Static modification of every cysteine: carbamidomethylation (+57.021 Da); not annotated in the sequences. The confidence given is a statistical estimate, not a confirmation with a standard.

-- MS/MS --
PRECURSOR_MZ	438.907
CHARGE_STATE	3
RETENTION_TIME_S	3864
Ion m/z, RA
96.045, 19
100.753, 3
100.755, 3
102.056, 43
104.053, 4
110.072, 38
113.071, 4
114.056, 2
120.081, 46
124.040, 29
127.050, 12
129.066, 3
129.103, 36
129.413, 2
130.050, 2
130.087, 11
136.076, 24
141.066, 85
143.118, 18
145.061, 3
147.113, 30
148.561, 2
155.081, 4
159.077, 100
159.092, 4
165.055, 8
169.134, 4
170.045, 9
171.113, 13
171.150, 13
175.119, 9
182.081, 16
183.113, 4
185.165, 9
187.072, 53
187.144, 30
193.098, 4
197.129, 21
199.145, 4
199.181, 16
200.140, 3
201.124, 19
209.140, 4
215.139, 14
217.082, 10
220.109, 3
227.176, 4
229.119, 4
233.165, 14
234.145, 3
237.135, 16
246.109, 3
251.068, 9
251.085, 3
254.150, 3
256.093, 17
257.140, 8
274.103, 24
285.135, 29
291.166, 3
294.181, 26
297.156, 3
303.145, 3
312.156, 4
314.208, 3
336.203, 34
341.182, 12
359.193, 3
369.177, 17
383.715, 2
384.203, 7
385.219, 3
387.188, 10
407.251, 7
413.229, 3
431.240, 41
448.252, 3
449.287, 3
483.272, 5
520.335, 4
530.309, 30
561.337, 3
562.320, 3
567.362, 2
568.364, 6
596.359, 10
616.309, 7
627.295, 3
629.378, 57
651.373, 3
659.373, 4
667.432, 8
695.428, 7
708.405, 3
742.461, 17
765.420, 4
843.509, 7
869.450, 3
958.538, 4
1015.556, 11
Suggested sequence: GEIGDTIVVHFK
Match probability: 99%
Modified residues: none
Elemental formula: C60H95N15O18
Monoisotopic mass: 1313.6980 Da
Share of listed intensity explained: 50%
Bond coverage: 10 of 11
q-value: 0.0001
Residues the ladder does not order: G1-E2
Ion assignments: 102.06 = imm E | 110.07 = imm H | 120.08 = imm F | 129.10 = y1-18 | 130.09 = y1-17 | 147.11 = y1 | 159.08 = a2 | 187.07 = b2 | 256.09 = GDT-18 internal | 274.10 = GDT internal | 294.18 = y2 | 314.21 = TIV internal | 336.20 = VVH internal | 384.20 = VHF internal | 387.19 = IGDT internal | 413.23 = y3-18 | 431.24 = y3 | 449.29 = IVVH internal | 483.27 = VVHF internal | 530.31 = y4 | 629.38 = y5 | 742.46 = y6 | 843.51 = y7 | 958.54 = y8 | 1015.56 = y9

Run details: Digestion: trypsin. For these measurements the instrument was Q Exactive.